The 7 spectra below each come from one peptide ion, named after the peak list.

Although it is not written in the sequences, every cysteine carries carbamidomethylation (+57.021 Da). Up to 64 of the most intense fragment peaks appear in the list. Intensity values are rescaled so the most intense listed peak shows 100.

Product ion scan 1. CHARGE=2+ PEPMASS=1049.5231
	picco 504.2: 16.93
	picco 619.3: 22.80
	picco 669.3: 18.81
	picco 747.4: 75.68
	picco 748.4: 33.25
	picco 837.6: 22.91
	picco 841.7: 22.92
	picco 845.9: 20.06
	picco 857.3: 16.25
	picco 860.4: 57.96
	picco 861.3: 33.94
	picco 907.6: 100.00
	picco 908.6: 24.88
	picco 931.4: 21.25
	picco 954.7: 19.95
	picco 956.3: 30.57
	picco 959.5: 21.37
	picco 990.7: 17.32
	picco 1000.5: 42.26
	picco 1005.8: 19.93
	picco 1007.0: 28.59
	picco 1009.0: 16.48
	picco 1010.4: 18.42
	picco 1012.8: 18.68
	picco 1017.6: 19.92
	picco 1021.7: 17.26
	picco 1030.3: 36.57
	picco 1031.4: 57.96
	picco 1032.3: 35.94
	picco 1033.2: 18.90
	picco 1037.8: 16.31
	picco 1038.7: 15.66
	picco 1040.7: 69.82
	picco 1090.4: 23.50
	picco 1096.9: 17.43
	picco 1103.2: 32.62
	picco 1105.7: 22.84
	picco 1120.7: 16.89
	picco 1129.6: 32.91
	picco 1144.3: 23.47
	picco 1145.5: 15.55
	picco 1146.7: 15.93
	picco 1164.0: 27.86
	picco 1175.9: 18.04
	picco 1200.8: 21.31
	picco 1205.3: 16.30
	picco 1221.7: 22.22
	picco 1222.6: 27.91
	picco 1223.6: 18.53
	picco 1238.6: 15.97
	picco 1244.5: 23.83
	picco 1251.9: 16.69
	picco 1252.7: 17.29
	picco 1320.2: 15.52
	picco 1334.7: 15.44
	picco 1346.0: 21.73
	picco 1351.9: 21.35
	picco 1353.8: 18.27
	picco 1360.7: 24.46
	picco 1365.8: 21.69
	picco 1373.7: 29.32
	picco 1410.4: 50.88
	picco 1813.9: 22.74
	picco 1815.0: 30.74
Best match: QGVPETLEVDAVIGADGANSR
ID confidence: 99%
Modified residues: none
Taxon: Ceratopteris richardii
Peaks accounted for: 504.2 [y5+], 619.3 [y6+], 747.4 [y8+], 860.4 [y9+], 959.5 [y10+], 1030.3 [y11+], 1145.5 [y12+], 1244.5 [y13+], 1373.7 [y14+], 1813.9 [y18+], 907.6 [y18++], 1238.6 [b12+], 1334.7 [b13-NH3+], 1040.7 [precursor-H2O++], 748.4 [y8+ isotope], 861.3 [y9+ isotope], 1815.0 [y18+ isotope]

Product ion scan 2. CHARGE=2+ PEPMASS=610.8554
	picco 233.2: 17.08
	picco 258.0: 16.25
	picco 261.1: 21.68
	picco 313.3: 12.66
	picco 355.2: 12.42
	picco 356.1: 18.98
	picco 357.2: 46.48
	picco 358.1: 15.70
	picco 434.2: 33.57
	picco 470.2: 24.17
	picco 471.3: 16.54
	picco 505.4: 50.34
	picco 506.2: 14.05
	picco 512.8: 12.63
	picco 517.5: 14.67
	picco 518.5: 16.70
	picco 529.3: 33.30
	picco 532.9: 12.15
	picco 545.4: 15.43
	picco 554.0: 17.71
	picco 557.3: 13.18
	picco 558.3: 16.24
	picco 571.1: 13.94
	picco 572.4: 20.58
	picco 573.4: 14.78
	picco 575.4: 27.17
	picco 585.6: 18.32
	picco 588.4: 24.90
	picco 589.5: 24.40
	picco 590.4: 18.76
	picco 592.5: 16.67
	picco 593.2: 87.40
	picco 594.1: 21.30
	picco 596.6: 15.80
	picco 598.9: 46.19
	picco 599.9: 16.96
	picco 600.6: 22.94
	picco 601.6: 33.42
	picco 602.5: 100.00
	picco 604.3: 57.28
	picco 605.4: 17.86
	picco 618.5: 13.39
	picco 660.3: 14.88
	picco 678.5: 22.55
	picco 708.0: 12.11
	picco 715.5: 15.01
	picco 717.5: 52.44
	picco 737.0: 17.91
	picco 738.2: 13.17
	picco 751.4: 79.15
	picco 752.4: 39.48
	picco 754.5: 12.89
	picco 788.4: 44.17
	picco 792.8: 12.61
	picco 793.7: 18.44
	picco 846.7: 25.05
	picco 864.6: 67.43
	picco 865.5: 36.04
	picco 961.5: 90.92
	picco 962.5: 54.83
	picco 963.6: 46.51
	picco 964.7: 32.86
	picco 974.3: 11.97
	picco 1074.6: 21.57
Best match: WAVLFSGSLLK
ID confidence: 99%
Modified residues: none
Taxon: Ceratopteris richardii
Peaks accounted for: 517.5 [y5+], 604.3 [y6+], 751.4 [y7+], 864.6 [y8+], 258.0 [b2+], 357.2 [b3+], 470.2 [b4+], 961.5 [b9+], 1074.6 [b10+], 355.2 [y3-H2O+], 601.6 [precursor-H2O++], 358.1 [b3+ isotope], 605.4 [y6+ isotope], 752.4 [y7+ isotope], 865.5 [y8+ isotope], 962.5 [b9+ isotope]

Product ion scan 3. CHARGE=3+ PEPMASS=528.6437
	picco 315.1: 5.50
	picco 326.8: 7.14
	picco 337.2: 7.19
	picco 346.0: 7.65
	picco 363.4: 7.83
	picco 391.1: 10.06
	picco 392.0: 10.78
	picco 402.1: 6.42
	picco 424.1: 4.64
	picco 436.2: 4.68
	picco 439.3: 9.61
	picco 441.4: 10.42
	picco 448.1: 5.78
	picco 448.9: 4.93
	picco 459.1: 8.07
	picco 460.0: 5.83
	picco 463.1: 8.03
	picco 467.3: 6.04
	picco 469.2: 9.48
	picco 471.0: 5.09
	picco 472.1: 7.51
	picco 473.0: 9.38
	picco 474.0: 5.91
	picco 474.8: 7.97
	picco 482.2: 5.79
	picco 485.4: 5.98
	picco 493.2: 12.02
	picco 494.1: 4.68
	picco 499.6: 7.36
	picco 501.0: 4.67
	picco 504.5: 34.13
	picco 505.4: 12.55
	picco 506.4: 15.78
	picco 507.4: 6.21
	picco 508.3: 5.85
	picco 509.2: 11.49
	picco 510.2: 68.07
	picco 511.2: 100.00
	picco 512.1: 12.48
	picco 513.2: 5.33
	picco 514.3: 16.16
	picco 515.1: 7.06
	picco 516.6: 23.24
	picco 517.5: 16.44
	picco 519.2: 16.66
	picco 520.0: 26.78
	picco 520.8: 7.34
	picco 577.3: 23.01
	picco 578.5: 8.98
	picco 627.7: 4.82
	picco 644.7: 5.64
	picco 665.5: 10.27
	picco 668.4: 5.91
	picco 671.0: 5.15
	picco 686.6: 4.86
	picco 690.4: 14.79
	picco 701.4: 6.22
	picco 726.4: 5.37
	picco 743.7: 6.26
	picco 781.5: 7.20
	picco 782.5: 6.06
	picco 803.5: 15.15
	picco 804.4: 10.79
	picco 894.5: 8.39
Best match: GGLNVGAVLILPEGFK
ID confidence: 90%
Modified residues: none
Peaks accounted for: 577.3 [y5+], 690.4 [y6+], 803.5 [y7+], 459.1 [y8++], 441.4 [b5+], 668.4 [b8+], 781.5 [b9+], 894.5 [b10+], 504.5 [b11++], 578.5 [y5+ isotope]

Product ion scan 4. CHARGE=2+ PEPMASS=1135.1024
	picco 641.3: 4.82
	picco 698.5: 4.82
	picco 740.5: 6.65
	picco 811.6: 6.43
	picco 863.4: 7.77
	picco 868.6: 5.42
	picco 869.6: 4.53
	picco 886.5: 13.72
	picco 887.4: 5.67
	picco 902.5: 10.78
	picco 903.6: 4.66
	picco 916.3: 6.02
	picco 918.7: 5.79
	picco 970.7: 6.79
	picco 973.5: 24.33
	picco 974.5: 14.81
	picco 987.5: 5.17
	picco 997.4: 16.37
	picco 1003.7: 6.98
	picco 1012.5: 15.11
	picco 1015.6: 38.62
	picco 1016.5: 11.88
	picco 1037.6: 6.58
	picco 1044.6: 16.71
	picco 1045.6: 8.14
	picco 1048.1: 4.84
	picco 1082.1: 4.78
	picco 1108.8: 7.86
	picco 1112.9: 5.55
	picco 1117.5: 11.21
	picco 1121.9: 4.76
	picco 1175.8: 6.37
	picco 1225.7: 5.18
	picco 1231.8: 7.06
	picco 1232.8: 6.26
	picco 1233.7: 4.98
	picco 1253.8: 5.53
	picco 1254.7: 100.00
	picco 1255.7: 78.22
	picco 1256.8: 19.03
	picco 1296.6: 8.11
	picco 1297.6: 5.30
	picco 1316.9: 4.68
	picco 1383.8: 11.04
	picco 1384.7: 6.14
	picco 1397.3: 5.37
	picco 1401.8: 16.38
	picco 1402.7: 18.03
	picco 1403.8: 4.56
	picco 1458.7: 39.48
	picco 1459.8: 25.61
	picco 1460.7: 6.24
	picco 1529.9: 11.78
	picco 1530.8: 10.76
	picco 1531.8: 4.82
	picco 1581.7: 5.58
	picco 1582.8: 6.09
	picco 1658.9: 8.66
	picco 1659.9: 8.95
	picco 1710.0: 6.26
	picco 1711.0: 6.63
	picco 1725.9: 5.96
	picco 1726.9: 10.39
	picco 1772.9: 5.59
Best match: LGVDIIEAGFPIASPDDLEAVK
ID confidence: 90%
Modified residues: none
Taxon: Ceratopteris richardii
Peaks accounted for: 886.5 [y8+], 973.5 [y9+], 1044.6 [y10+], 1254.7 [y12+], 1401.8 [y13+], 1458.7 [y14+], 1529.9 [y15+], 1658.9 [y16+], 740.5 [b7+], 811.6 [b8+], 1015.6 [b10+], 1225.7 [b12+], 1296.6 [b13+], 1383.8 [b14+], 887.4 [y8+ isotope], 974.5 [y9+ isotope], 1016.5 [b10+ isotope], 1045.6 [y10+ isotope], 1255.7 [y12+ isotope], 1297.6 [b13+ isotope], 1402.7 [y13+ isotope], 1459.8 [y14+ isotope], 1530.8 [y15+ isotope], 1659.9 [y16+ isotope]

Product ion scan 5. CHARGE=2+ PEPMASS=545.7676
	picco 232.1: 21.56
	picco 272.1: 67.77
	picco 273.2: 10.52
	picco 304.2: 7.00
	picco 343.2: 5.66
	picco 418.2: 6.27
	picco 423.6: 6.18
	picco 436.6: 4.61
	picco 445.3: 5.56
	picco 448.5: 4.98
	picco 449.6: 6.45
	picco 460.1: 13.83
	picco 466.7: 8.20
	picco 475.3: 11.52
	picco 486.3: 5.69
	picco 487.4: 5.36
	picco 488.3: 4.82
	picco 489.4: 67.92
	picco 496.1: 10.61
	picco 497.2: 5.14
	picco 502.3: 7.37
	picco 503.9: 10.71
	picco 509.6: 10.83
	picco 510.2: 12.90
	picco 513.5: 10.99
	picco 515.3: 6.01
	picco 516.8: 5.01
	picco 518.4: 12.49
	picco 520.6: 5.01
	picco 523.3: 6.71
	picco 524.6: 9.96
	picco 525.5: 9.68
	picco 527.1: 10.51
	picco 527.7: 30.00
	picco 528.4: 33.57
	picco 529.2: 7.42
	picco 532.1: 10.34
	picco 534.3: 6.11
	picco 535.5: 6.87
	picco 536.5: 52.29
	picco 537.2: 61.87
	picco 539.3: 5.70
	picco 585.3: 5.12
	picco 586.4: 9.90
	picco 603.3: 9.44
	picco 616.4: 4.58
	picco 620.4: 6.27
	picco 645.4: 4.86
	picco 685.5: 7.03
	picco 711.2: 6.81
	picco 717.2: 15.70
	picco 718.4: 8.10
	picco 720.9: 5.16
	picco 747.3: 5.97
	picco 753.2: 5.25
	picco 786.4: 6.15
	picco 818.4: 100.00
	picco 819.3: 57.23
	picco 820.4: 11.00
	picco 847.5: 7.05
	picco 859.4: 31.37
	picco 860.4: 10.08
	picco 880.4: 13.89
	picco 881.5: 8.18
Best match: LPYNQGADGR
ID confidence: 99%
Modified residues: none
Taxon: Ceratopteris richardii
Peaks accounted for: 232.1 [y2+], 418.2 [y4+], 475.3 [y5+], 603.3 [y6+], 717.2 [y7+], 880.4 [y8+], 489.4 [y9++], 488.3 [b4+], 616.4 [b5+], 859.4 [b8+], 585.3 [y6-H2O+], 645.4 [a6+], 537.2 [precursor-H2O++], 718.4 [y7+ isotope], 860.4 [b8+ isotope], 881.5 [y8+ isotope]

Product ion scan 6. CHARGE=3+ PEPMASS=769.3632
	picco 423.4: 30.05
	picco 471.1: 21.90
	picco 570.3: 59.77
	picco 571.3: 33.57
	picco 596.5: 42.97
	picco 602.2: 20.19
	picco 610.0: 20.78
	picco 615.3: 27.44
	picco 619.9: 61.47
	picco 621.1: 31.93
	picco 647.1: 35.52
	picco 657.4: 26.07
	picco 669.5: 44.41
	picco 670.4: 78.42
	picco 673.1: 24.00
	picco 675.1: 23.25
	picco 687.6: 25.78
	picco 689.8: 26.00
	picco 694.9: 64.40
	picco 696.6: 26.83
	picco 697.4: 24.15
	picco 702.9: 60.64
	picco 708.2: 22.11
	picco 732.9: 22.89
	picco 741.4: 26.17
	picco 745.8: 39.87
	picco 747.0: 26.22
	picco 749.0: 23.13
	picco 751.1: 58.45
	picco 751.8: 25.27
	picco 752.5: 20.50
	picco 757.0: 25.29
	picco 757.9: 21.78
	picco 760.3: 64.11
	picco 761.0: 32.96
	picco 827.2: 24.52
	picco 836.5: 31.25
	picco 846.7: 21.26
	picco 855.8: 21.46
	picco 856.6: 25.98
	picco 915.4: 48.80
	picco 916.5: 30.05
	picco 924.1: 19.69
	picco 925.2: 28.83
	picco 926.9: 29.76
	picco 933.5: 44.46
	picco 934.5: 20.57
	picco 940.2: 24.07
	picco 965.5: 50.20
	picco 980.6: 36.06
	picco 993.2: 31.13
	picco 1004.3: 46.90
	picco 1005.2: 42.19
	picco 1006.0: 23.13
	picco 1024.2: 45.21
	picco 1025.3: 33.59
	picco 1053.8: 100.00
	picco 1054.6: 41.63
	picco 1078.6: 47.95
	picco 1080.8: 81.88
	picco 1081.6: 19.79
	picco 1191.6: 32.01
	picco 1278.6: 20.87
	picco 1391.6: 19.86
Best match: AEPPPEAEAEEAAVEESFYIK
ID confidence: 90%
Modified residues: none
Taxon: Ceratopteris richardii
Peaks accounted for: 423.4 [y3+], 570.3 [y4+], 657.4 [y5+], 915.4 [y7+], 708.2 [y12++], 1053.8 [y19++], 647.1 [b13++], 1391.6 [b14+], 696.6 [b14++], 761.0 [b15++], 1024.2 [b19++], 1080.8 [b20++], 687.6 [b14-H2O++], 933.5 [b18-H2O++], 916.5 [y7+ isotope]

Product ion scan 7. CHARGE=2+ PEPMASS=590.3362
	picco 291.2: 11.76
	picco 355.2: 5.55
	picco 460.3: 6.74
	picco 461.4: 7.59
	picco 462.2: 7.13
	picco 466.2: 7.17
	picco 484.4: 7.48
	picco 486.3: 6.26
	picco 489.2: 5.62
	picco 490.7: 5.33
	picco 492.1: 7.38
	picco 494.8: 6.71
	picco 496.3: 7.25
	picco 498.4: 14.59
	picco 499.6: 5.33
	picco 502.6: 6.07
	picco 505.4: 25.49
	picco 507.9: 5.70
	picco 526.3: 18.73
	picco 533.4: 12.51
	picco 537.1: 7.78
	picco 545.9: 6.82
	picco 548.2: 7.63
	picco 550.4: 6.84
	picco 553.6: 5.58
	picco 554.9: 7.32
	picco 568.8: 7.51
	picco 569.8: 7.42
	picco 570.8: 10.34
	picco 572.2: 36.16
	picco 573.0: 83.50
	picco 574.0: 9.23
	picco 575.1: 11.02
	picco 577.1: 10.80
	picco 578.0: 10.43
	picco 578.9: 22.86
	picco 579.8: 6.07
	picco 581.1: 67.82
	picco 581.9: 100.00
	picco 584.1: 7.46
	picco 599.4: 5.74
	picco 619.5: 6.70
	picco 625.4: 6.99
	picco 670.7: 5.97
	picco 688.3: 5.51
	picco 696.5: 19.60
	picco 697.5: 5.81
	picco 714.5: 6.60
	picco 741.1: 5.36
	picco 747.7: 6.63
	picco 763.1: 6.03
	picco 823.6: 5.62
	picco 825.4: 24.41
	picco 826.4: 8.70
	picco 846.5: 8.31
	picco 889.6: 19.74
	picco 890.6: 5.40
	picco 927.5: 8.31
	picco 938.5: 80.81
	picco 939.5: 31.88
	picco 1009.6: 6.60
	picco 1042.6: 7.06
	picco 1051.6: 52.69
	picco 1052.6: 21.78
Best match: KILEYIESGK
ID confidence: 99%
Modified residues: none
Taxon: Ceratopteris richardii
Peaks accounted for: 291.2 [y3+], 533.4 [y5+], 696.5 [y6+], 825.4 [y7+], 938.5 [y8+], 1051.6 [y9+], 526.3 [y9++], 484.4 [b4+], 889.6 [b7+], 581.1 [precursor-H2O++], 697.5 [y6+ isotope], 826.4 [y7+ isotope], 890.6 [b7+ isotope], 939.5 [y8+ isotope], 1052.6 [y9+ isotope]

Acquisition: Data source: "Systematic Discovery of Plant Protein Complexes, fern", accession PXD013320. Species sampled: Ceratopteris richardii. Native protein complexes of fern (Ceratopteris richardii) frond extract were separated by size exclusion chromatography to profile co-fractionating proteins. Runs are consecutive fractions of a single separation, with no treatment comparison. Conditions of this sample: run type: fraction series; material: frond extract; extract: native extract, size exclusion chromatography. Digestion: trypsin. MS instrument: Orbitrap Fusion. Fragments were measured at unit resolution, so match them within 0.5 m/z.